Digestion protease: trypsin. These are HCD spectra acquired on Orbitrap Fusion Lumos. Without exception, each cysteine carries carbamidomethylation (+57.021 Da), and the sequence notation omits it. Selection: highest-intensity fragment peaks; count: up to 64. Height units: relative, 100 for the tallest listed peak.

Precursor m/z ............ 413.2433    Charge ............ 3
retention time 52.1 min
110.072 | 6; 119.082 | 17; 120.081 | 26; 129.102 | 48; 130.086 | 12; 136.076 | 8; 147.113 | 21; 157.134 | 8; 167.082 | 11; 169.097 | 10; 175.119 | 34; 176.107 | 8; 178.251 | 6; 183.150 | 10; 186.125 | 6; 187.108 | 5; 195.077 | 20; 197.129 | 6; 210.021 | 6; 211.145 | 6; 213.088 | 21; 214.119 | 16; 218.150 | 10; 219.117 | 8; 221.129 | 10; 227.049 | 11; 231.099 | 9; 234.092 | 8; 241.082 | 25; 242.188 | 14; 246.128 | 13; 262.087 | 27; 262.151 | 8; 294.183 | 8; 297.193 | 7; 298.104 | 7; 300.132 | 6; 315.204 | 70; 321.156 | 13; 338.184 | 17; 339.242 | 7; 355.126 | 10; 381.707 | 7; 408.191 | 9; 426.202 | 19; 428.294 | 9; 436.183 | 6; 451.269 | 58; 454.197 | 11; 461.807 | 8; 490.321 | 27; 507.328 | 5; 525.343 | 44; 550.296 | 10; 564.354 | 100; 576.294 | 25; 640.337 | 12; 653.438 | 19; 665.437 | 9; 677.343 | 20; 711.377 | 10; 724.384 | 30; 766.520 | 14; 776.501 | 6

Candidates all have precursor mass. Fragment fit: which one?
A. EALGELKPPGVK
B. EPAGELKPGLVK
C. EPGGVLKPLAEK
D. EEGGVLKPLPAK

Option D.

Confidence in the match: 0.99
Peak labels:
315.20 → y3
129.10 → y1-H2O
525.34 → y5
490.32 → y10++
241.08 → b2-H2O
147.11 → y1
653.44 → y6
214.12 → int(GGV)
766.52 → y7
130.09 → y1-NH3
454.20 → b5-H2O
355.13 → b4-H2O
218.15 → y2
428.29 → y4
231.10 → a2
461.81 → y9++
339.24 → int(LKP)
298.10 → b3-H2O
297.19 → y3-H2O